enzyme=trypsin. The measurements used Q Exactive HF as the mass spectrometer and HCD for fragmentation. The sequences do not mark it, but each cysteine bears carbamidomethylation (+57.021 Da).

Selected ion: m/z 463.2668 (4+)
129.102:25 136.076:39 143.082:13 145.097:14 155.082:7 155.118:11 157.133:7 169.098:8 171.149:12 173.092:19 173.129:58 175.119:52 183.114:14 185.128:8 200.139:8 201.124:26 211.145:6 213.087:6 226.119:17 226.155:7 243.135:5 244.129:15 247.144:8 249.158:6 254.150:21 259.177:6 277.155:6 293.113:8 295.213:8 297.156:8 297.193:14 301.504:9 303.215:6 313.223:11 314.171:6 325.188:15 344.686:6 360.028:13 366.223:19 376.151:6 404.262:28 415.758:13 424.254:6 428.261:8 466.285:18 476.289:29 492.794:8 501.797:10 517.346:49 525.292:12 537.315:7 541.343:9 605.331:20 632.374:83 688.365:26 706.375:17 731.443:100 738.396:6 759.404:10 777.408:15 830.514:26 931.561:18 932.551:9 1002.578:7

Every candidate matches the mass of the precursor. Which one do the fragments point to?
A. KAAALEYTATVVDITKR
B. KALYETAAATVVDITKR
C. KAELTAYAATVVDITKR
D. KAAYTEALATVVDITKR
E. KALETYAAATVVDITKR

B.

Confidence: almost certain, 99%
Marked peaks:
ion	m/z
imm(Y)	136.076
internal-AA	143.082
internal-TA-28	145.097
internal-TA-18	155.082
internal-AL-28	157.133
internal-TA	173.092
internal-TV-28	173.129
y1	175.119
b2-17	183.114
internal-AL	185.128
b2	200.139
internal-TV	201.124
internal-TAA-18	226.119
internal-TAA	244.129
internal-LY-28	249.158
y4^2+	259.177
internal-LY	277.155
internal-YE	293.113
b3-18	295.213
y2	303.215
b3	313.223
internal-VVD	314.171
b6-18^2+	344.686
y6^2+	366.223
y3	404.262
y7^2+	415.758
y8^2+	466.285
b4	476.289
y9-18^2+	492.794
y9^2+	501.797
y4	517.346
y10^2+	537.315
b5	605.331
y5	632.374
b6-18	688.365
b6	706.375
y6	731.443
b7-18	759.404
b7	777.408
y7	830.514
y8	931.561
y9	1002.578